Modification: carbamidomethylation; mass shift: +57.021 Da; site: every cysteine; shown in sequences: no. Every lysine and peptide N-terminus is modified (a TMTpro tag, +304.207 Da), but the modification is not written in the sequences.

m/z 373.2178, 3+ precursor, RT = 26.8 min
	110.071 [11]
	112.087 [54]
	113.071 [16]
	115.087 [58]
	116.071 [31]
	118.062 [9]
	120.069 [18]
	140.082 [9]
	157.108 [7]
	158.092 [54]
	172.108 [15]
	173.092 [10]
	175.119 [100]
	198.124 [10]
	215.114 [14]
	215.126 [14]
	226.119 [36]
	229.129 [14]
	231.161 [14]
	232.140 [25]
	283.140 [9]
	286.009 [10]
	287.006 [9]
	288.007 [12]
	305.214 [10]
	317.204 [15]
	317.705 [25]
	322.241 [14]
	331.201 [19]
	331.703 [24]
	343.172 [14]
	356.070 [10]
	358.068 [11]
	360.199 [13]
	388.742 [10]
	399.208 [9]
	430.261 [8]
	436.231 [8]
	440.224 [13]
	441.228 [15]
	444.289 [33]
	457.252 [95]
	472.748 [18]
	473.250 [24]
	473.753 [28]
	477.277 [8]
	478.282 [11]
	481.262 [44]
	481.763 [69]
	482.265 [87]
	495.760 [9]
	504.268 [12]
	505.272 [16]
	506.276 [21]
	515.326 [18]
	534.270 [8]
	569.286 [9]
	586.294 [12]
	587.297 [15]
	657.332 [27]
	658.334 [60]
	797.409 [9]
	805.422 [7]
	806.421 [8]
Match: RAEPQGR
Confidence in the match: confident
Other candidates: -
Modified residues: only the fixed ones | Chemical formula: C40[13C]7H81N15[15N]2O14 | Theoretical neutral mass: 1116.6324 Da | Error: -0.8 ppm | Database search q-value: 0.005 | Protein match: Telomerase RNA component interacting RNase (TRIR, Q9BQ61) | Protein positions: 7-13 | Neutral mass: 1116.632 Da
Ions assigned: 112.087 is immonium R-NH3, 157.108 is y1-H2O+, 158.092 is y1-NH3+, 175.119 is y1+, 215.114 is y2-NH3+, 229.129 is y4++, 231.161 is b1++, 232.140 is y2+, 283.140 is int. PQG, 305.214 is intact tag, 331.201 is b3++, 343.172 is y3-NH3+, 360.199 is y3+, 440.224 is y4-NH3+, 457.252 is y4+, 515.326 is b2-NH3+, 586.294 is y5+, 657.332 is y6+

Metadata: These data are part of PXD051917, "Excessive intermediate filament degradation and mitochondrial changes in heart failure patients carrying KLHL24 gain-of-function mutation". Sample: Homo sapiens. The sample was digested using trypsin. MS/MS on Orbitrap Exploris 480, fragmentation by HCD.